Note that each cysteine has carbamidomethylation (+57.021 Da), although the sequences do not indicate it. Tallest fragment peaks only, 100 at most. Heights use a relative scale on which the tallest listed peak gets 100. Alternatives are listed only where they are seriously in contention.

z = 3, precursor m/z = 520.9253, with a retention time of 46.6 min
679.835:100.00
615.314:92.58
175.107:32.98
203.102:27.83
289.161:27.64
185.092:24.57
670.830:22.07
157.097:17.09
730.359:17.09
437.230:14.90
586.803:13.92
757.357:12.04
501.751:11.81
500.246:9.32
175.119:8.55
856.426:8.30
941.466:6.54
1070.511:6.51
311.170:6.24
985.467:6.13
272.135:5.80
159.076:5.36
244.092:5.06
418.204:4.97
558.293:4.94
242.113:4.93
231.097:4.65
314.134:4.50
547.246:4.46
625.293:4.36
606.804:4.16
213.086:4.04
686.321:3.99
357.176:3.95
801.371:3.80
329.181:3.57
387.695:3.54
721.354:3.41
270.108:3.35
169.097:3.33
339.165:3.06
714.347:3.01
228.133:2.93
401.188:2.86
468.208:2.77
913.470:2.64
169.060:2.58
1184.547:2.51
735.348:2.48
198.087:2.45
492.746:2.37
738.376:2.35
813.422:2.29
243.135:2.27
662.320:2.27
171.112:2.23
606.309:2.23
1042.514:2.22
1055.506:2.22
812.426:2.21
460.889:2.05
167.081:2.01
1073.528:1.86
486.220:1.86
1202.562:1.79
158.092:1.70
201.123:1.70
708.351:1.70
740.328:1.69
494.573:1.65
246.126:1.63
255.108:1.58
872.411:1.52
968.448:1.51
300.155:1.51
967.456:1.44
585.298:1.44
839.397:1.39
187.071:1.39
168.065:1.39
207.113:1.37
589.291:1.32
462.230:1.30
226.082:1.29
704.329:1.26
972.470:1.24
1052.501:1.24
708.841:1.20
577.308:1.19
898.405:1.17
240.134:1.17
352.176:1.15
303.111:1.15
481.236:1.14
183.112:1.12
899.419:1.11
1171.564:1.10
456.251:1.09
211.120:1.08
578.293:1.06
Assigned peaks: 175.119: y1, 289.161: y2, 418.204: y3, 547.246: y4, 352.176: y5²⁺, 387.695: y6²⁺, 437.230: y7²⁺, 501.751: y8²⁺, 558.293: y9²⁺, 586.803: y10²⁺, 615.314: y11²⁺, 679.835: y12²⁺, 730.359: y13²⁺, 203.102: b2, 158.092: y1-NH3, 272.135: y2-NH3, 686.321: y5-NH3, 757.357: y6-NH3, 856.426: y7-NH3, 985.467: y8-NH3, 492.746: y8-H2O²⁺, 578.293: y10-NH3²⁺, 606.309: y11-H2O²⁺, 606.804: y11-NH3²⁺, 670.830: y12-H2O²⁺, 721.354: y13-H2O²⁺, 185.092: b2-H2O, 314.134: b3-H2O, 175.107: a2, 159.076: EG-CO internal, 169.060: EG-H2O internal, 171.112: GL internal, 187.071: EG internal, 213.086: TE-H2O internal, 226.082: EN-H2O internal, 228.133: GGL internal, 231.097: TE internal, 243.135: LE internal, 244.092: EN internal, 300.155: GLE internal, 357.176: EGGL internal
Call: TTEGGLEVAREENR
Estimated probability: 99%
Error: +0.1 ppm
Explained intensity: 77%
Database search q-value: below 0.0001
Protein: Pyridoxine 5'-phosphate synthase (pdxJ, Q3V7J3)
Protein positions: 104-117
Taxon: Ruegeria pomeroyi

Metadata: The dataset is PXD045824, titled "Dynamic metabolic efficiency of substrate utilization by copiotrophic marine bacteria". Species in the dataset: Alteromonas macleodii and Ruegeria pomeroyi DSS-3. Experimental condition: strain: DSS-3; material: cells; medium: acetate. Protein digestion was performed with trypsin. The spectra were recorded on Orbitrap Fusion.